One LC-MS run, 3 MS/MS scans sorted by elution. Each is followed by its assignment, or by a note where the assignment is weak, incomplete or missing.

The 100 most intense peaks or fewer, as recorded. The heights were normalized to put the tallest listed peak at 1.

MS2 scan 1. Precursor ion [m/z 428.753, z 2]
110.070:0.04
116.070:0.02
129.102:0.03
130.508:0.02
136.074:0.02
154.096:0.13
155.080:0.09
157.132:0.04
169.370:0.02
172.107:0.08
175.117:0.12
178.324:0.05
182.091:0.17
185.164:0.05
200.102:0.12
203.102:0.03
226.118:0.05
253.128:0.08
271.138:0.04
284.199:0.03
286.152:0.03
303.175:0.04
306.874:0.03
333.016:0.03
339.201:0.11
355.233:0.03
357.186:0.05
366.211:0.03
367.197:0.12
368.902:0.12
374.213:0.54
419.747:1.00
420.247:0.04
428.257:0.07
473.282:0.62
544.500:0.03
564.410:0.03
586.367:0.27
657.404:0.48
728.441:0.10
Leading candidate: QAALVAQR
Confidence: 99%
Explained intensity: 79% | Precursor neutral mass: 855.491 Da
Assigned peaks: 175.117 [y1 +R]; 303.175 [y2 +Q]; 374.213 [y3 +A]; 473.282 [y4 +V]; 586.367 [y5 +L]; 657.404 [y6 +A]; 728.441 [y7 +A]; 200.102 [b2 +QA]; 271.138 [b3 +A]; 286.152 [y2-NH3]; 357.186 [y3-NH3]; 182.091 [b2-H2O]; 253.128 [b3-H2O]; 366.211 [b4-H2O]; 367.197 [b4-NH3]; 172.107 [a2]; 419.747 [precursor-H2O 2+]; 355.233 [internal-AALV]; 420.247 [precursor-H2O 2+ 13C]

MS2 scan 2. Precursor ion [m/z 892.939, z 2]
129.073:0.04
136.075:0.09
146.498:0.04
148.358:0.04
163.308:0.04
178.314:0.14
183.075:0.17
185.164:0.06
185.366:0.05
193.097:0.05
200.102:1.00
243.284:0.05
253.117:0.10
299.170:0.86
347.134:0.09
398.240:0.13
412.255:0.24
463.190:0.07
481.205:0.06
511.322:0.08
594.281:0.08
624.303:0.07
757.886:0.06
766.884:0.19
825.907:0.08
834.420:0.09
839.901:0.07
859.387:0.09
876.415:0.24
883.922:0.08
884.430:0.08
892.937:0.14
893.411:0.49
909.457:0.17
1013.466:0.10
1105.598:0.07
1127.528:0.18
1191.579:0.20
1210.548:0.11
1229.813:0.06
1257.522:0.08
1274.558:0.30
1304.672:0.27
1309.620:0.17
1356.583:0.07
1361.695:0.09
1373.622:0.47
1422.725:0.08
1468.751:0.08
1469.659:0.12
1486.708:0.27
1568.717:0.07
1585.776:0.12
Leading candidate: no peptide assigned
Precursor neutral mass: 1783.863 Da

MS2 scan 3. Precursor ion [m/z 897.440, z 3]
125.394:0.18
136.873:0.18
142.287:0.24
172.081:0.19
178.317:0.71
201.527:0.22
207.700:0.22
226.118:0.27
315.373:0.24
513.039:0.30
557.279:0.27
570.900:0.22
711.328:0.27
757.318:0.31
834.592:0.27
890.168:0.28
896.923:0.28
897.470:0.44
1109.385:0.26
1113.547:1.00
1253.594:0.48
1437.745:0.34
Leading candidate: SEFHQQPATQVPQVPQAQPQAMSR
Confidence: 60%
Precursor neutral mass: 2689.298 Da
Assigned peaks: 1113.547 [y10]; 557.279 [y10 2+]; 1437.745 [y13 +PQV]; 757.318 [b6]; 1253.594 [b11]

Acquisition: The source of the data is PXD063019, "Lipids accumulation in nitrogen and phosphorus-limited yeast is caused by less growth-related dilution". Organisms in this study: Yarrowia lipolytica and Rhodotorula toruloides. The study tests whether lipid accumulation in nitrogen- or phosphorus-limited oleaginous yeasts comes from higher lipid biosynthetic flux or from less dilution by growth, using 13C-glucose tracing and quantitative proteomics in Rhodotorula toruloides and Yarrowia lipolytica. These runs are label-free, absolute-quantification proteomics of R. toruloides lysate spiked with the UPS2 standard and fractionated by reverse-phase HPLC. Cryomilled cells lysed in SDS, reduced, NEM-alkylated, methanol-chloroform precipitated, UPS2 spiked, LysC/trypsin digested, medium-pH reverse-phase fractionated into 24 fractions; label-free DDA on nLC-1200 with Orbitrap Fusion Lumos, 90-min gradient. Sample conditions: strain: IFO0880; material: cells; method: label-free data-dependent acquisition, Orbitrap Fusion Lumos. Cleavage enzyme: trypsin. Peptides were fragmented with HCD.